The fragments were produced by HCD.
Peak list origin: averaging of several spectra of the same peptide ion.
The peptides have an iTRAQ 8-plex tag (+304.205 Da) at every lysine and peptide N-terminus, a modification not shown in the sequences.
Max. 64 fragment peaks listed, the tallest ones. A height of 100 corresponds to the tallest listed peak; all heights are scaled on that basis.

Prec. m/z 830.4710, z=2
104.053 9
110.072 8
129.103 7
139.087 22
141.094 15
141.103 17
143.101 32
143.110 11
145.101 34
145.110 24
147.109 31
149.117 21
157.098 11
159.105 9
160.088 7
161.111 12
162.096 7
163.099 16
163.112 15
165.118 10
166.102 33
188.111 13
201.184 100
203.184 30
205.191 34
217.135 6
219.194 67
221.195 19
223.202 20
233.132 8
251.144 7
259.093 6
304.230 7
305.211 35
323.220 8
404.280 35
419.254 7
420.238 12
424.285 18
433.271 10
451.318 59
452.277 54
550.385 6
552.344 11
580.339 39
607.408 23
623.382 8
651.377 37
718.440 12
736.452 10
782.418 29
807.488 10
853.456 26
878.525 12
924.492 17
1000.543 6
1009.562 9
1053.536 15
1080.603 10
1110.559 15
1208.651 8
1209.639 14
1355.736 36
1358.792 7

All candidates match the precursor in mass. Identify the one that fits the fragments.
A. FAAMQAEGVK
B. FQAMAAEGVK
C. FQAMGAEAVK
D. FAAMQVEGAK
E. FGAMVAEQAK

Candidate B, FQAMAAEGVK.

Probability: 0.99
Labelled peaks: 104.053 is imm. M; 305.211 is cleaved tag; 424.285 is a1; 451.318 is y1; 452.277 is b1; 550.385 is y2; 552.344 is a2; 580.339 is b2; 607.408 is y3; 623.382 is a3; 651.377 is b3; 718.440 is y4-18; 736.452 is y4; 782.418 is b4; 807.488 is y5; 853.456 is b5; 878.525 is y6; 924.492 is b6; 1009.562 is y7; 1053.536 is b7; 1080.603 is y8; 1110.559 is b8; 1208.651 is y9